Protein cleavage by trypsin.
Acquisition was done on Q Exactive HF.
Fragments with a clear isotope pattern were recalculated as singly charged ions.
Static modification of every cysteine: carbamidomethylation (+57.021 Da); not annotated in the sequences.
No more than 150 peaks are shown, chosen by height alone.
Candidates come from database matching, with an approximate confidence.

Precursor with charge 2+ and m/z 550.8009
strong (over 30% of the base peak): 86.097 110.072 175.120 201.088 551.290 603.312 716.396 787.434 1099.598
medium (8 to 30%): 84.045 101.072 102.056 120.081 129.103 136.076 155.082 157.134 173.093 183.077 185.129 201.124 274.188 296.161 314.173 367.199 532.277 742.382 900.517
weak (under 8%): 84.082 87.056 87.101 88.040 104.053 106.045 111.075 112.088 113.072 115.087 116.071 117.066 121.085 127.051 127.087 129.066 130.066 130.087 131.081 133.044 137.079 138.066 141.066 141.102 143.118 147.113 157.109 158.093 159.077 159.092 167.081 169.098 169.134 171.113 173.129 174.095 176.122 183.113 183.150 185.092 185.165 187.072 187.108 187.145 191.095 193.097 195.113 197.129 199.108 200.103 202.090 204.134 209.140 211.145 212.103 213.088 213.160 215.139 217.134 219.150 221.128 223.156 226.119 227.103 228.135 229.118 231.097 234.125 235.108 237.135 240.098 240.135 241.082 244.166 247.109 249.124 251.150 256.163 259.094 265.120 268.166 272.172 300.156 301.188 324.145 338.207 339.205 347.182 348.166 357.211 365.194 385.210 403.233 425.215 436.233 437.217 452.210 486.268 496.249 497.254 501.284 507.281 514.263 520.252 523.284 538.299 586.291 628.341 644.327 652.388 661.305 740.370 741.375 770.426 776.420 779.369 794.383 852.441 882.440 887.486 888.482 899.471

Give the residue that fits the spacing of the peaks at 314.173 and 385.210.
Subtraction gives 71.037, which matches the residue mass of alanine (A) (71.037).

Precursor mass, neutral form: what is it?
1099.587 Da, obtained as 2 × (m/z − 1.00728).

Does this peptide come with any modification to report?
No modifications to list.

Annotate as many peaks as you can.
y1 +R at 175.12, y2 +V at 274.19, y3 +E at 403.23, y4 +E at 532.28, y5 +A at 603.31, y6 +L at 716.40, y7 +A at 787.43, y8 +L at 900.52, b2 +EA at 201.09, b3 +L at 314.17, b4 +A at 385.21, y1-H2O at 157.11, y1-NH3 at 158.09, y4-H2O at 514.26, y5-NH3 at 586.29, b2-H2O at 183.08, b3-H2O at 296.16, b4-H2O at 367.20, a1 at 102.06, a2 at 173.09, AL-CO internal at 157.13, AL internal at 185.13, EV-CO internal at 201.12, EV internal at 229.12, EE-CO internal at 231.10, EE-H2O internal at 241.08, EE internal at 259.09, immonium E-H2O at 84.05, immonium L/I at 86.10, immonium R-NH3 at 112.09, immonium L/I isotope at 87.10, a2 isotope at 174.10, y1 isotope at 176.12, b2 isotope at 202.09

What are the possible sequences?
EALALAEEVR (confident)